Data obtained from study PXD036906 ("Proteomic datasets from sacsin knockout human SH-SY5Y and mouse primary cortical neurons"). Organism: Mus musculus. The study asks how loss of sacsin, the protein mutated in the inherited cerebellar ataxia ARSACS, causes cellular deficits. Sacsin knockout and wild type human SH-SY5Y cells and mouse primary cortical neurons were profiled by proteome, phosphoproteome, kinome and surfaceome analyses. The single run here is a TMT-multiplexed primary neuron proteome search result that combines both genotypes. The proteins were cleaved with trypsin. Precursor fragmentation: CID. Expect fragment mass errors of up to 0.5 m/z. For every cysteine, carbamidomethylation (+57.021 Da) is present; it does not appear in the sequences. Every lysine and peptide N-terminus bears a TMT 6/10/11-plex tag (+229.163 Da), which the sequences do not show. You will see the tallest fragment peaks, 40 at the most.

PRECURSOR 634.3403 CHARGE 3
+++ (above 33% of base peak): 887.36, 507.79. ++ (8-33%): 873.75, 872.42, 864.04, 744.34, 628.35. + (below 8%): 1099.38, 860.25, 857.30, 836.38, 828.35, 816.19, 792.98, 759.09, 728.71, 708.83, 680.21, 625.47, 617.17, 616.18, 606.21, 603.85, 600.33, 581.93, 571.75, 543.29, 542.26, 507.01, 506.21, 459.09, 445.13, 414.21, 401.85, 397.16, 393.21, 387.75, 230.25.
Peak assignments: 816.19 -> y9 | 887.36 -> y10 | 1099.38 -> y12 | 401.85 -> b3(2+) | 507.79 -> b5(2+) | 543.29 -> b6(2+) | 571.75 -> b7(2+) | 708.83 -> b10(2+) | 744.34 -> b11(2+) | 828.35 -> b13(2+) | 864.04 -> b14(2+) | 628.35 -> prec-H2O(3+)
Suggested sequence: SQKPDAGGCGAPAAR
Assignment confidence: 99%
Close rivals: none in contention
Elemental formula: C73[13C]8H135N23[15N]2O25S; Calculated monoisotopic mass: 1899.9991 Da; Precursor error: -0.0 ppm; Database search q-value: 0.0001; Order not shown by the fragments: S1-K3, P4-D5, G8-G10, P12-A13